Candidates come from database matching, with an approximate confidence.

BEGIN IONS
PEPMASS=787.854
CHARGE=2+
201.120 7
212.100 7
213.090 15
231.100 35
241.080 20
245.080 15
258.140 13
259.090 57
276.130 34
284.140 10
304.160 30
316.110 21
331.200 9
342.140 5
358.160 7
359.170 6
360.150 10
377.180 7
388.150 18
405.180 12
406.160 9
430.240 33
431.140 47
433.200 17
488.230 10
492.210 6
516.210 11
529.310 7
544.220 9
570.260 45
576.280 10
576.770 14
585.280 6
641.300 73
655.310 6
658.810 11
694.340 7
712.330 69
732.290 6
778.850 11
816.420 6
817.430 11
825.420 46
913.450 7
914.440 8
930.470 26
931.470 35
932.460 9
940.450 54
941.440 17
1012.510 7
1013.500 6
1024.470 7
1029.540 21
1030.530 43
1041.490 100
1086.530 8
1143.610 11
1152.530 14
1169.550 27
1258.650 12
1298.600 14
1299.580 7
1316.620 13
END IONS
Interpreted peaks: 231.10 -> a2+, 241.08 -> b2-H2O+, 259.09 -> b2+, 304.16 -> y2+, 359.17 -> internal FQT-H2O, 377.18 -> internal FQT, 388.15 -> b3-H2O+, 406.16 -> b3+, 433.20 -> y3+, 492.21 -> internal FQTD, 516.21 -> b4-H2O+, 570.26 -> y4+, 576.28 -> y10-H2O++, 576.77 -> y10-NH3++, 585.28 -> y10++, 641.30 -> y5+, 658.81 -> y11++, 712.33 -> y6+, 732.29 -> b6-H2O+, 778.85 -> precursor-H2O++, 825.42 -> y7+, 940.45 -> y8+, 1024.47 -> y9-NH3+, 1041.49 -> y9+, 1152.53 -> y10-NH3+, 1169.55 -> y10+, 1298.60 -> y11-H2O+, 1299.58 -> y11-NH3+, 1316.62 -> y11+
Peptide matches: {"EEFQTDLAAHEER": 0.90}
Formula: C66H99N19O26 | Residues whose order the peaks leave open: E12-R13

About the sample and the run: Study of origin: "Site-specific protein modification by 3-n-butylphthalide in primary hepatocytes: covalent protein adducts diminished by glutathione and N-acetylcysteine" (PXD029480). Sample organism: Rattus norvegicus. The protease here was trypsin. Recorded on Q Exactive HF-X.